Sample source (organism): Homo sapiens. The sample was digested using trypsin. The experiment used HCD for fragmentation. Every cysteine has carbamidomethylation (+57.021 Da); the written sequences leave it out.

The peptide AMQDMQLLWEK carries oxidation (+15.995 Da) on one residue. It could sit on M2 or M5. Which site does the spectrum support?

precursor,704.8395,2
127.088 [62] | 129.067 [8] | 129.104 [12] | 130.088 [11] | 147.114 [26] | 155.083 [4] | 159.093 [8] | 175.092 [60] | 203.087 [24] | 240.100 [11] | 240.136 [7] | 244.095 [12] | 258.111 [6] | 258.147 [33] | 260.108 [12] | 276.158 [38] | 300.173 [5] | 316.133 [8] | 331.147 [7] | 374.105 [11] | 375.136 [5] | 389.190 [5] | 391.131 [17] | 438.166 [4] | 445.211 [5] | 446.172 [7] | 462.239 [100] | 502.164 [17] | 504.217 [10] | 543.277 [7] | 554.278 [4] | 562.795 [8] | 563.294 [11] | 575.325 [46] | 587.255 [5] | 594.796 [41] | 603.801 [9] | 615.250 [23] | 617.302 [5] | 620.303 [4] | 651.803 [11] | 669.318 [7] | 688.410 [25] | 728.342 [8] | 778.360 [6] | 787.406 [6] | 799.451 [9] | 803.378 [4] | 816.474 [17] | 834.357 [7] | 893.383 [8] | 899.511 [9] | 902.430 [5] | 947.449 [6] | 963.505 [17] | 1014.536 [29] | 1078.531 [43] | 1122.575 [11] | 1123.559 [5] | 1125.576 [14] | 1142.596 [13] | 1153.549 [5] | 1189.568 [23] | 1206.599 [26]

b2 at 203.087, y8 at 1078.531 and y9 at 1206.599 will fit M5 but will not fit M2. Site assignment: M5 (AMQDM(+15.99)QLLWEK).

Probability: 0.99
Peak identities:
m/z 462.24: y3
m/z 175.09: a2
m/z 575.33: y4
m/z 1078.53: y8
m/z 594.80: y9-H2O(2+)
m/z 276.16: y2
m/z 258.15: y2-H2O
m/z 1014.54: y8-CH4SO
m/z 147.11: y1
m/z 1206.60: y9
m/z 688.41: y5
m/z 203.09: b2
m/z 1189.57: y9-NH3
m/z 963.51: y7
m/z 391.13: internal-QDM(+15.99)
m/z 816.47: y6
m/z 1142.60: y9-CH4SO
m/z 244.10: internal-QD
m/z 260.11: internal-MQ
m/z 129.10: y1-H2O
m/z 130.09: y1-NH3
m/z 504.22: internal-DM(+15.99)QL
m/z 899.51: y7-CH4SO
m/z 603.80: y9(2+)
m/z 159.09: imm W
m/z 316.13: internal-WE
m/z 331.15: b3
m/z 446.17: b4
m/z 834.36: b7
m/z 669.32: y10(2+)
m/z 947.45: b8
m/z 389.19: internal-M(+15.99)QL
m/z 300.17: internal-LW
m/z 445.21: y3-NH3
m/z 375.14: internal-MQD